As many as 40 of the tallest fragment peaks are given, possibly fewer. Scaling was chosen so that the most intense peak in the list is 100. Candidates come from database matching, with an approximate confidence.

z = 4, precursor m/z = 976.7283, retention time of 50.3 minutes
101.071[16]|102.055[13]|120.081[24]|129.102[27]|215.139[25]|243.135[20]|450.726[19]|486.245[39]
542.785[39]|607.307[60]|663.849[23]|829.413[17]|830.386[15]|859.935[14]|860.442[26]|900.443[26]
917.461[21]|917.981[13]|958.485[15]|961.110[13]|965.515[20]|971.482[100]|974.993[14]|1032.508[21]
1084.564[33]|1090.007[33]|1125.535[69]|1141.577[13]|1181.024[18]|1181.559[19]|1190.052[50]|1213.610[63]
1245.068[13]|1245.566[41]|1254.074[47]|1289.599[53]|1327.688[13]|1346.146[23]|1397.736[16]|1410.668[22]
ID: SRLEDIDAAIELAQEADDDDLGREAVEEFARWQK (confidence 90%)
PTMs: none; Chemical formula: C166H259N47O62; Error: +7.2 ppm; Cleavages seen: 13 of 33; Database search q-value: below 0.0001; Protein match: Peptide chain release factor 2 (prfB, B2UMD9); Protein positions: 35-68; Protein's organism: Akkermansia muciniphila; Stretches of unproven order: S1-D7, D20-K34
Ions assigned:
101.071[16] "immonium Q"|102.055[13] "immonium E"|120.081[24] "immonium F"|129.102[27] "y1-H2O"|215.139[25] "internal LE-CO"|243.135[20] "internal LE"|450.726[19] "b8²⁺"|486.245[39] "b9²⁺"
542.785[39] "b10²⁺"|607.307[60] "b11²⁺"|663.849[23] "b12²⁺"|829.413[17] "b7"|830.386[15] "?"|859.935[14] "?"|860.442[26] "?"|900.443[26] "b8"
917.461[21] "y15²⁺"|917.981[13] "?"|958.485[15] "?"|961.110[13] "?"|965.515[20] "?"|971.482[100] "b9"|974.993[14] "y16²⁺"|1032.508[21] "y17²⁺"
1084.564[33] "b10"|1090.007[33] "y18²⁺"|1125.535[69] "y19²⁺"|1141.577[13] "?"|1181.024[18] "y20-H2O²⁺"|1181.559[19] "?"|1190.052[50] "y20²⁺"|1213.610[63] "b11"
1245.068[13] "y21-H2O²⁺"|1245.566[41] "y21-NH3²⁺"|1254.074[47] "y21²⁺"|1289.599[53] "y22²⁺"|1327.688[13] "?"|1346.146[23] "y23²⁺"|1397.736[16] "b13"|1410.668[22] "y24²⁺"

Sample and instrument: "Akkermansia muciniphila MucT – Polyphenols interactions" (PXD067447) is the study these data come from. Material from Akkermansia muciniphila ATCC BAA-835 was analysed. The sample: strain: MucT (ATCC BAA-835); material: cells; medium: basal medium; treatment: vehicle control; time: 21 h. Protease for the digest: trypsin. The instrument in this experiment was Orbitrap Exploris 480; ions were fragmented by HCD.